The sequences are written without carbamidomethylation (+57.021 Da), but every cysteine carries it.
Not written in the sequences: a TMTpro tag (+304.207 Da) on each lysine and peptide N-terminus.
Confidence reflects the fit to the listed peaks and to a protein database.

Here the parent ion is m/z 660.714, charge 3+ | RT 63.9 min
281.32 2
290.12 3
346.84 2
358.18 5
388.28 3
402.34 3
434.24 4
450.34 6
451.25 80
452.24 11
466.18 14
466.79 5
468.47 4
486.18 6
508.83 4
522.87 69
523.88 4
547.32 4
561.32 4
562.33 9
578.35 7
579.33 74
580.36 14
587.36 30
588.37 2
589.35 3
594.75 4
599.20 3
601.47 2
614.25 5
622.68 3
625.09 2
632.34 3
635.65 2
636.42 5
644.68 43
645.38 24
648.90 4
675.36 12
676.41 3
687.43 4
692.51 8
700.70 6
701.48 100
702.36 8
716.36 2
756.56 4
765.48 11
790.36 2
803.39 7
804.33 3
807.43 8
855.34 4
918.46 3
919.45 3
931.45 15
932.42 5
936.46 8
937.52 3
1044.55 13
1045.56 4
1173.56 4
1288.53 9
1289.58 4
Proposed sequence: ELQQQIEDLQK (prob. 0.99)
Formula: C74[13C]14H148N18[15N]4O28
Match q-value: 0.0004
Source protein: Protein Hook homolog 1 (HOOK1, Q9UJC3)
Protein positions: 519-529
Observed mass: 1979.120 Da
Residues whose order the peaks leave open: E1-L2
Marked peaks: 290.12 (y2²⁺); 451.25 (y1); 452.24 (y1 iso1); 466.18 (b5²⁺); 522.87 (b6²⁺); 547.32 (b2); 561.32 (y2-H2O); 562.33 (y2-NH3); 579.33 (y2); 580.36 (y2 iso1); 587.36 (b7²⁺); 589.35 (y7²⁺); 644.68 (b8²⁺); 675.36 (b3); 676.41 (b3 iso1); 701.48 (b9²⁺); 765.48 (b10²⁺); 790.36 (y4-NH3); 803.39 (b4); 804.33 (b4 iso1); 807.43 (y4); 918.46 (y5-H2O); 931.45 (b5); 932.42 (b5 iso1); 936.46 (y5); 937.52 (y5 iso1); 1044.55 (b6); 1045.56 (b6 iso1); 1173.56 (b7); 1288.53 (b8); 1289.58 (b8 iso1)

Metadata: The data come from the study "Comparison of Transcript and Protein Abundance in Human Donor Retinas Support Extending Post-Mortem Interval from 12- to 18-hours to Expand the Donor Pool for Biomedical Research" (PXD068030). Sample origin: Homo sapiens. The sample: material: retina (macular punch inferior to fovea); mixed in multiplex: post-mortem interval 12 h and 18 h, 7 donors; fraction: high pH fraction 22% acetonitrile. Protease: trypsin. Precursors were fragmented using CID; instrument: Orbitrap Eclipse. The fragment scans are low resolution (about ±0.5 m/z).